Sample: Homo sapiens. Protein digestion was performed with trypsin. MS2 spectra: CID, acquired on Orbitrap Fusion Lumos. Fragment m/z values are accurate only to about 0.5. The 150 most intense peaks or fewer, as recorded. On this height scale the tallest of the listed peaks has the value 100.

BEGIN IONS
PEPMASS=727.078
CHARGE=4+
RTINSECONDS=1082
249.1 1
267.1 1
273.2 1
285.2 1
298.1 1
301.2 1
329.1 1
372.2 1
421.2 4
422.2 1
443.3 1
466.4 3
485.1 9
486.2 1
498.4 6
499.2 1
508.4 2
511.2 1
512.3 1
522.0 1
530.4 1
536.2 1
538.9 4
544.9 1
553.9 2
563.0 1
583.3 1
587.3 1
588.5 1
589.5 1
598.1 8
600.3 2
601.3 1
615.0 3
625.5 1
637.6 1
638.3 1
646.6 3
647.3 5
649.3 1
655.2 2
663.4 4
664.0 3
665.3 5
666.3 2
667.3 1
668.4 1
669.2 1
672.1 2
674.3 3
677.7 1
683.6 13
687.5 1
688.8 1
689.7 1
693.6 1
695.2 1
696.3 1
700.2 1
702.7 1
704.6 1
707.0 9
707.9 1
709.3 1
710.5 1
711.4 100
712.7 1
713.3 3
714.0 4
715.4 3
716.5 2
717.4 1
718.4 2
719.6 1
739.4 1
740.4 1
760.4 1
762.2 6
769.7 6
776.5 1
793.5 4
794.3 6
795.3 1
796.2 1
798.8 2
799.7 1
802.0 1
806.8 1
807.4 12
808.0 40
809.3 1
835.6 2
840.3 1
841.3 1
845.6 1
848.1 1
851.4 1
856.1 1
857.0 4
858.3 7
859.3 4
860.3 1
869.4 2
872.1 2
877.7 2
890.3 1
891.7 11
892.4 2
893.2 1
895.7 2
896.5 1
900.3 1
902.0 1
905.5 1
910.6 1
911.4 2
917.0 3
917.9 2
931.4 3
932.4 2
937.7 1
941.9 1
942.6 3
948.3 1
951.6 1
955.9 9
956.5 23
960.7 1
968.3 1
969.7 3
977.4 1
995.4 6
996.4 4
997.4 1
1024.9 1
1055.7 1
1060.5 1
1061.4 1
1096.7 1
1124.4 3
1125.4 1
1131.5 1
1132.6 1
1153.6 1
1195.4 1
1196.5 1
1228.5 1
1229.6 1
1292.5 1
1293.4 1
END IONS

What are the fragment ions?
485.1 = y3 +M[+15.9949]YR, 858.3 = y6 +EED, 995.4 = y7 +H, 498.4 = y7(2+), 1124.4 = y8 +E, 969.7 = y15(2+), 715.4 = b6, 663.4 = b11(2+), 807.4 = b13(2+) +QC[+57.0215], 891.7 = b15(2+) +PA, 955.9 = b16(2+) +E, 683.6 = b17(3+) +H, 711.4 = y5-18, 486.2 = y3+i, 859.3 = y6+i, 996.4 = y7+i, 1125.4 = y8+i

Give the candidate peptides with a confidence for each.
{"[+229.1629]-AAASGQPRPEMQC[+57.0215]PAEHEEDM[+15.9949]YR": "99%"}

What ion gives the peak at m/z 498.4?
mz=498.4; ion=y7(2+); description=the last 7 residues (HEEDMYR), charge 2+

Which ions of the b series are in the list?
b6, b11, b13, b15, b16 and b17.

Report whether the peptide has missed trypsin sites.
Zero.

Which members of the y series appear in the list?
y3, y6, y7, y8 and y15.